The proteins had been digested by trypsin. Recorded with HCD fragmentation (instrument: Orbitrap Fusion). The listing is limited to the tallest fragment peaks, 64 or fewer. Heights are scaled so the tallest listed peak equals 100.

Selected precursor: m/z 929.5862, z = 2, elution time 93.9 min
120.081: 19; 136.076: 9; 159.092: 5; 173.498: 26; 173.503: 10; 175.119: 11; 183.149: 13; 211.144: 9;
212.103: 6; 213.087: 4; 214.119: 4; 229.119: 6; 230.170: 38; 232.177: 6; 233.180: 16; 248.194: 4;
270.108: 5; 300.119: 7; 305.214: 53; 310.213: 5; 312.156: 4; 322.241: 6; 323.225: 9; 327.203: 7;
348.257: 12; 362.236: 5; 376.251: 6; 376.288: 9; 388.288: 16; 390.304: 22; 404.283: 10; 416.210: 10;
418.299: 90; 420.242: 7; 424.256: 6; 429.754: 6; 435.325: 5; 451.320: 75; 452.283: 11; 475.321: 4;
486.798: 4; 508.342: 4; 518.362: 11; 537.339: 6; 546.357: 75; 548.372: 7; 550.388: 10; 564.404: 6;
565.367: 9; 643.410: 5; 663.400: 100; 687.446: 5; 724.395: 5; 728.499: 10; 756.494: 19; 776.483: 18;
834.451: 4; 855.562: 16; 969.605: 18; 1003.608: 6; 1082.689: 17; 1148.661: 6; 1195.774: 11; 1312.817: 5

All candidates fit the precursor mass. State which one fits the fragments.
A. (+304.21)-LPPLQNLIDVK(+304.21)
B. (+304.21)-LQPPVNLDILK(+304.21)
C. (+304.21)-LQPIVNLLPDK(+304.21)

Option: C; peptide: (+304.21)-LQPIVNLLPDK(+304.21). Matches among the b and y ions: 3 for A, 6 for B and 13 for C.

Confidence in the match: very strong
Assigned peaks: 663.400 is y3; 418.299 is b1; 546.357 is b2; 451.320 is y1; 305.214 is whole tag; 390.304 is a1; 756.494 is b4; 969.605 is b6; 776.483 is y4; 1082.689 is b7; 855.562 is b5; 183.149 is internal PI-CO; 518.362 is a2; 1195.774 is b8; 728.499 is a4; 211.144 is internal PI; 327.203 is internal IVN; 537.339 is internal PIVNL; 424.256 is internal PIVN; 1003.608 is y6; 643.410 is b3; 310.213 is internal PIV; 1312.817 is y9; 213.087 is internal PD; 214.119 is internal VN